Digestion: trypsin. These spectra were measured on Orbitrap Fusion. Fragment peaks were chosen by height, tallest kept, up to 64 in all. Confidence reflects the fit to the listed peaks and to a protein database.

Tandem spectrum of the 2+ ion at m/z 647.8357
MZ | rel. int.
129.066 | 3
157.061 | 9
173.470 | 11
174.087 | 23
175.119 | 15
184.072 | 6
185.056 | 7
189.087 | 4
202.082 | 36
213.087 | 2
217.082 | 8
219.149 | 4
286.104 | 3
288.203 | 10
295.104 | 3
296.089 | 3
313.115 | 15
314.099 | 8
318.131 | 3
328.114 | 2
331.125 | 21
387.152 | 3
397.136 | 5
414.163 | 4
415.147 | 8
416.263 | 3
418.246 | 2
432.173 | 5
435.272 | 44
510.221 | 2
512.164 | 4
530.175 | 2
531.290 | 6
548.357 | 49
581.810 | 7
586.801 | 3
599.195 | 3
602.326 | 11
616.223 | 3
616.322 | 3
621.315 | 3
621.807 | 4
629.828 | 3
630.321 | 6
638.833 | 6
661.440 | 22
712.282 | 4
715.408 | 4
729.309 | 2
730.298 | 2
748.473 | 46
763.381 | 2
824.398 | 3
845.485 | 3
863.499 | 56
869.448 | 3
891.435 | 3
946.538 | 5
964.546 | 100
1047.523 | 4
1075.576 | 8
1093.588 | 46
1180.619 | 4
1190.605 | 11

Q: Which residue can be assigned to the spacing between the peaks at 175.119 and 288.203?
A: The gap amounts to 113.084; the matching residue is leucine or isoleucine (L/I) at residue mass 113.084.

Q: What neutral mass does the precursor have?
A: Taking the proton mass 1.00728 off the m/z and then multiplying by 2 gives 1293.657 Da.

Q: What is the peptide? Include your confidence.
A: NSETDSIIFIR
Match confidence: near certain

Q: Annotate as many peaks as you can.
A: y8+ (964.546); y7+ (863.499); y4+ (548.357); y6+ (748.473); y9+ (1093.588); y3+ (435.272); b2+ (202.082); a2+ (174.087); y5+ (661.440); b3+ (331.125); y1+ (175.119); b3-H2O+ (313.115); y2+ (288.203); b3-NH3+ (314.099); y9-H2O+ (1075.576); internal SE (217.082); b4-NH3+ (415.147); y10-H2O++ (581.810); b2-NH3+ (185.056); b2-H2O+ (184.072); p-H2O++ (638.833); y8-H2O+ (946.538); b4+ (432.173); y10+ (1180.619); internal SE-CO (189.087); b4-H2O+ (414.163); b6-H2O+ (616.223); internal SET (318.131); y7-H2O+ (845.485); b5-NH3+ (530.175); b7-H2O+ (729.309); y3-NH3+ (418.246)